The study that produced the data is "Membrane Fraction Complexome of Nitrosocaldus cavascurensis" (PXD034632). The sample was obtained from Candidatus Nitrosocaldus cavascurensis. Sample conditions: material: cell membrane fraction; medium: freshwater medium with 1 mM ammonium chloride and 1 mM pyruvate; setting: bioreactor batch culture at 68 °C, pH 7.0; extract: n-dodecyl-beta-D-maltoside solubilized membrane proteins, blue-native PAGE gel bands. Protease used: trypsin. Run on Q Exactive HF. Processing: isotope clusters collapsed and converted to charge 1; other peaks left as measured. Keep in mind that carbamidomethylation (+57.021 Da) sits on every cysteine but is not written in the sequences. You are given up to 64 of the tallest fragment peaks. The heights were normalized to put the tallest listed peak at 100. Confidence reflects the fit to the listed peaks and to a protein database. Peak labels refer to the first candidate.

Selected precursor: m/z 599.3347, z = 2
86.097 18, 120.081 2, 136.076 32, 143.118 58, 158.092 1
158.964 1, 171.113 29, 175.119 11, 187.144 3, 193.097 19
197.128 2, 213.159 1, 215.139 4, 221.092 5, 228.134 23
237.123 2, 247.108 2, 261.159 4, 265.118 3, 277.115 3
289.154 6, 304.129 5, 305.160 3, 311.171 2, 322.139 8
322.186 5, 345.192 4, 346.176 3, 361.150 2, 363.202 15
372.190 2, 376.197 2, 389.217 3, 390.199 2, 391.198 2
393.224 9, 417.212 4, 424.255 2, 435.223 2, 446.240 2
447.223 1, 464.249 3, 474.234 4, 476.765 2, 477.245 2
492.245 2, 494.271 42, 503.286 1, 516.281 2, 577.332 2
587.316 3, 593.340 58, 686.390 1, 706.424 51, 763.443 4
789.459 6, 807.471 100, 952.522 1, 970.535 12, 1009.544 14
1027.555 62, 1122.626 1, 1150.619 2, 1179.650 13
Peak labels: 807.471: y7 | 1027.555: y9 | 143.118: a2 | 593.340: y5 | 706.424: y6 | 494.271: y4 | 136.076: imm. Y | 171.113: b2 | 228.134: b3 | 193.097: int. GY-CO | 86.097: imm. L/I | 363.202: a4 | 1009.544: y9-H2O | 970.535: y8 | 175.119: y1 | 393.224: y3 | 322.139: int. GYT | 789.459: y7-H2O | 322.186: y2 | 221.092: int. GY | 304.129: int. GYT-H2O | 474.234: b5-H2O | 215.139: int. TL | 187.144: int. TL-CO | 464.249: a5 | 305.160: y2-NH3 | 587.316: b6-H2O | 265.118: int. YT | 492.245: b5 | 476.765: y8-H2O++ | 477.245: y4-NH3 | 237.123: int. YT-CO | 391.198: b4 | 376.197: y3-NH3 | 435.223: int. LGYT | 197.128: int. TL-H2O | 247.108: int. YT-H2O | 120.081: imm. F | 952.522: y8-H2O | 686.390: b7-H2O | 158.092: y1-NH3 | 1122.626: y10-H2O | 213.159: int. LV
Best hit: GLGYTLVTAFR (very high)
PTMs: none
Monoisotopic mass: 1196.6554 Da
Precursor error: -0.4 ppm
Intensity explained: 91%
Bond coverage: 9 of 10
Protein: K(+)-insensitive pyrophosphate-energized proton pump (hppA, A0A2K5AQX4)
Residues: 113-123
Stretches of unproven order: G1-L2